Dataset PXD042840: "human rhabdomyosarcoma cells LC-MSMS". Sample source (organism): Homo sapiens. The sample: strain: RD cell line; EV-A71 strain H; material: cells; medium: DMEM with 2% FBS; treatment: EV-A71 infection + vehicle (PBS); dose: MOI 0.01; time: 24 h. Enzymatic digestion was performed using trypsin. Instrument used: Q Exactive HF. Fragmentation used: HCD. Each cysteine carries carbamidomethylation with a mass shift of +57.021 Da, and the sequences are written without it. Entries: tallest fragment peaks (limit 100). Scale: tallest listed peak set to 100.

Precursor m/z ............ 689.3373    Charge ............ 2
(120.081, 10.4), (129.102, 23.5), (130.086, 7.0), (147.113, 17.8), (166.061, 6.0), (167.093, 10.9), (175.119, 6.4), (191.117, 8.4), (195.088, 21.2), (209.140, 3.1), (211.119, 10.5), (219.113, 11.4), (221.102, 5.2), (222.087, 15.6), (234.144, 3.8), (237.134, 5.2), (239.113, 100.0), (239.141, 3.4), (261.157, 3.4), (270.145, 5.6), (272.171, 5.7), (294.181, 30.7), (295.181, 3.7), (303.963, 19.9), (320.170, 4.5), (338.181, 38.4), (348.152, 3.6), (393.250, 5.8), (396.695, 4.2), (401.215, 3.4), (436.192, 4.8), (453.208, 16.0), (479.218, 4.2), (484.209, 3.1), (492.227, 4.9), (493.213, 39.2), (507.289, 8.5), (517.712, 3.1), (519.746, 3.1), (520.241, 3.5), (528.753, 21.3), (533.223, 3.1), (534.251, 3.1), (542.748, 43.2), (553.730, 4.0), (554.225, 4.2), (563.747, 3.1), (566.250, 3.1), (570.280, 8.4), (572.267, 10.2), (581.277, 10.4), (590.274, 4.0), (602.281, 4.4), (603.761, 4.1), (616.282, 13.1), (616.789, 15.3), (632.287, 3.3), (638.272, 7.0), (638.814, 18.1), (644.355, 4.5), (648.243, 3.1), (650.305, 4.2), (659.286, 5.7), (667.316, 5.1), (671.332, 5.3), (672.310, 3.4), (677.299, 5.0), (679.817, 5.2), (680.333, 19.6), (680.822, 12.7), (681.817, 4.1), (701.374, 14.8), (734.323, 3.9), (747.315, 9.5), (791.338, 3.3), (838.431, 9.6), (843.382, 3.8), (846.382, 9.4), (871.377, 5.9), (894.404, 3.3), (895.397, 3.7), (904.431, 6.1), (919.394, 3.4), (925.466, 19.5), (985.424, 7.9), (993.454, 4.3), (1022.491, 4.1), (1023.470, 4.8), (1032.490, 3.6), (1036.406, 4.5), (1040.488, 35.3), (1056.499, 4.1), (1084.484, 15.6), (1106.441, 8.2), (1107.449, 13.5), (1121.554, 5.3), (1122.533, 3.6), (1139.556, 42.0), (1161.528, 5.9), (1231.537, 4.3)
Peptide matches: {"THVDSHGHNVFK": "99%"}
Modifications: none | Calculated mass: 1376.6585 Da | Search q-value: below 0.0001 | Precursor neutral mass: 1376.660 Da
Annotated peaks: {"immonium F": 120.081, "y1-H2O+": 129.102, "y1-NH3+": 130.086, "y1+": 147.113, "HG-CO internal": 167.093, "HG internal": 195.088, "HV-CO internal": 209.140, "a2+": 211.119, "b2-H2O+": 221.102, "HV internal": 237.134, "b2+": 239.113, "y2+": 294.181, "b3-H2O+": 320.170, "b3+": 338.181, "y3+": 393.250, "b8++": 436.192, "b4+": 453.208, "b9-H2O++": 484.209, "b9++": 493.213, "y4+": 507.289, "b10++": 542.748, "y10++": 570.280, "b11++": 616.282, "b11++ M+1": 616.789, "y11++": 638.814, "y5+": 644.355, "b6-H2O+": 659.286, "b6+": 677.299, "p-H2O++": 680.333, "p-NH3++": 680.822, "y6+": 701.374, "b7+": 734.323, "y7+": 838.431, "a8+": 843.382, "b8+": 871.377, "y8+": 925.466, "b9+": 985.424, "y9-H2O+": 1022.491, "y9-NH3+": 1023.470, "y9+": 1040.488, "a10+": 1056.499, "b10+": 1084.484, "y10-H2O+": 1121.554, "y10-NH3+": 1122.533, "y10+": 1139.556}